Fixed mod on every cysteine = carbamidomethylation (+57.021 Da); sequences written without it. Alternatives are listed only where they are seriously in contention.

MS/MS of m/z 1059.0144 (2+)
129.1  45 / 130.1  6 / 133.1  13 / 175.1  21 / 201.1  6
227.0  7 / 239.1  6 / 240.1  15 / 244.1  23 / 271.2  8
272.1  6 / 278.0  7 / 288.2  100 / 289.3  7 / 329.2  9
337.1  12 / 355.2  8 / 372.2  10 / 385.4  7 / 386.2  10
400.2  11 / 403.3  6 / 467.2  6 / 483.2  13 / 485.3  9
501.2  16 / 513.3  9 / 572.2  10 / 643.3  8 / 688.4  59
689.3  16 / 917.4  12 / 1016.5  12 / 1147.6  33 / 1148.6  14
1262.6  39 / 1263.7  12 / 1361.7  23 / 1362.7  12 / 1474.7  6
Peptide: DQKEAALVDMVNDGVEDLR
Confidence: 99%
Alternative assignments: none found
Modifications: none
Chemical formula: C87H145N25O34S
Calculated monoisotopic mass: 2116.0106 Da
Error: +1.7 ppm
Matched intensity: 74%
Backbone bonds with an ion: 14 of 18
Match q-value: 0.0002
Fragment ions: y1 (175.1); y2 (288.2); y3 (403.3); y6 (688.4); y8 (917.4); y9 (1016.5); y10 (1147.6); y11 (1262.6); y12 (1361.7); y13 (1474.7); b2 (244.1); b3 (372.2); b4 (501.2); b5 (572.2); b6 (643.3); y2-NH3 (271.2); y3-H2O (385.4); y3-NH3 (386.2); b2-NH3 (227.0); b3-NH3 (355.2); b4-H2O (483.2); y6+i (689.3); y10+i (1148.6); y11+i (1263.7); y12+i (1362.7)

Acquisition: The specimen is from Rattus norvegicus. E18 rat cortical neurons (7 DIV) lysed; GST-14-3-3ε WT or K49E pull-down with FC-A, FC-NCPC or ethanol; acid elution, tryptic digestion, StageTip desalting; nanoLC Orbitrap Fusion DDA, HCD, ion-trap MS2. Recorded for this sample: material: cortical neuron lysate; time: 7 days in vitro; extract: GST-14-3-3 epsilon pull-down. The enzyme used for digestion was trypsin. MS/MS acquired on Orbitrap Fusion. Fragment tolerance: 0.5 m/z.